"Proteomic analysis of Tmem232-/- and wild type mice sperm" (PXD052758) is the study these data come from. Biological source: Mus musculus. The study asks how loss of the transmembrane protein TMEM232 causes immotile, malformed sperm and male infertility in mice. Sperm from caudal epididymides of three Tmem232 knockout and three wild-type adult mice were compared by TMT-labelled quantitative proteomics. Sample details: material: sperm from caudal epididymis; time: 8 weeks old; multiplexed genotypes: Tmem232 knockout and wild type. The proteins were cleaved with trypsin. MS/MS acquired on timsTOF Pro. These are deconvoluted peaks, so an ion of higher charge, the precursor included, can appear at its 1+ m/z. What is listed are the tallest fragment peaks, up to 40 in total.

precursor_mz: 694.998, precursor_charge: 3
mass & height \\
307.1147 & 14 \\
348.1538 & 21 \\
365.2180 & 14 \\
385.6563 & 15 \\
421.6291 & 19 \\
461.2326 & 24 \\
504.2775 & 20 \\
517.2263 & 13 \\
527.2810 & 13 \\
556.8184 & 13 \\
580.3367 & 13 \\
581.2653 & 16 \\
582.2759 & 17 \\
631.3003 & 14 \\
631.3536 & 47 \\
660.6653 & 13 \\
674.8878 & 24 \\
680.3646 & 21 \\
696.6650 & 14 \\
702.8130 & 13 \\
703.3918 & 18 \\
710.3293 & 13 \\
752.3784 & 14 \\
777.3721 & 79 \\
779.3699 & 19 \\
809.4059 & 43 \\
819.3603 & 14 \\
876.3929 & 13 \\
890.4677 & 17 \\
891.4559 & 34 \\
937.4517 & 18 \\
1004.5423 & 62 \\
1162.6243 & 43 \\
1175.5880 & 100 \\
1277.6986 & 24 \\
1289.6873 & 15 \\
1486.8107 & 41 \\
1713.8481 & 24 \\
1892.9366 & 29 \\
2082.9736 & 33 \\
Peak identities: 365.2180 y3+, 680.3646 y6+, 809.4059 y7+, 937.4517 y8+, 1277.6986 y11+, 674.8878 y12++, 1892.9366 y16+, 660.6653 y17+++, 2082.9736 p+
Top hit: CSYDEHAKLVQEVTDFAK 90%
Monoisotopic mass: 2081.9728 Da
Cleavages seen: 8 of 17
From protein: Albumin (Alb, P07724)